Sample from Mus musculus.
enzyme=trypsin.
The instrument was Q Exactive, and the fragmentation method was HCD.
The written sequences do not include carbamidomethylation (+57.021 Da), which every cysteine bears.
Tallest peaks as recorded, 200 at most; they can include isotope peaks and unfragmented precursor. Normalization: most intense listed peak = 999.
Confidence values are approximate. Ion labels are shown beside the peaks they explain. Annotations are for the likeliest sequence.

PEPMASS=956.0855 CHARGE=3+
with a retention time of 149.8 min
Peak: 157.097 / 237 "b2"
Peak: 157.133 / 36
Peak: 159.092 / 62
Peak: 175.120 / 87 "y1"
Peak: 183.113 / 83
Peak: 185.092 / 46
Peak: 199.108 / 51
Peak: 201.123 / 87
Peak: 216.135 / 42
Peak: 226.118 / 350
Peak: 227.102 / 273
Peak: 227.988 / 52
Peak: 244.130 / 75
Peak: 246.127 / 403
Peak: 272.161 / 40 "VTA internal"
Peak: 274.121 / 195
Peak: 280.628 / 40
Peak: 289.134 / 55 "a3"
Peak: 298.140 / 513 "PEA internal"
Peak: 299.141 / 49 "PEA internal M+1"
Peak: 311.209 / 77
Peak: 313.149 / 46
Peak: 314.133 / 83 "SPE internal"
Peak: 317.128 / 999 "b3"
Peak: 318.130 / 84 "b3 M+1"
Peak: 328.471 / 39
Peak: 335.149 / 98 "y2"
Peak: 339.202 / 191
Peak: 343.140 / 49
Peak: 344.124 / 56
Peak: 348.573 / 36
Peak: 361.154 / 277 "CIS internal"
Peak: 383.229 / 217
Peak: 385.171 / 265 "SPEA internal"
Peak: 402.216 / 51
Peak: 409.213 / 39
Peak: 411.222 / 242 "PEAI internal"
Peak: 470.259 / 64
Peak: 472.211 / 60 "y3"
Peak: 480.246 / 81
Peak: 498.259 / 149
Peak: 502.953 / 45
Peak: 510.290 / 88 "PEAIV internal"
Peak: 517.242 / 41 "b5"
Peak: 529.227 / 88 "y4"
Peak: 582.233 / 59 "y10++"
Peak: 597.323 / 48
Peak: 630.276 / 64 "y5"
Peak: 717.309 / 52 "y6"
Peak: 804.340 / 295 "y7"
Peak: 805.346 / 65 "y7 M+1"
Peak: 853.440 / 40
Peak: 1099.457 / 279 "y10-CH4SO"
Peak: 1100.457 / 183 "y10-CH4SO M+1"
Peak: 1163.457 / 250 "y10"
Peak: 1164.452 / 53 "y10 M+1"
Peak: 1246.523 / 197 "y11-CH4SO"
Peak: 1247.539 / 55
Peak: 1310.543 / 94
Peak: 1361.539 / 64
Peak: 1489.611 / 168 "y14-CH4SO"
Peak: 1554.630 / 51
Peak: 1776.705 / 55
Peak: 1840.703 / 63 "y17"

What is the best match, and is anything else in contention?
1. GVCISPEAIVTADGADFPM[Oxidation]DSSTGHCR (99%)

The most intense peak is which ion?
m/z: 317.128 | Ion: b3 | Description: the first 3 residues (GVC), charge 1+

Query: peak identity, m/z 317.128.
mz=317.128; ion=b3; description=the first 3 residues (GVC), charge 1+

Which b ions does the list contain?
b2, b3 and b5.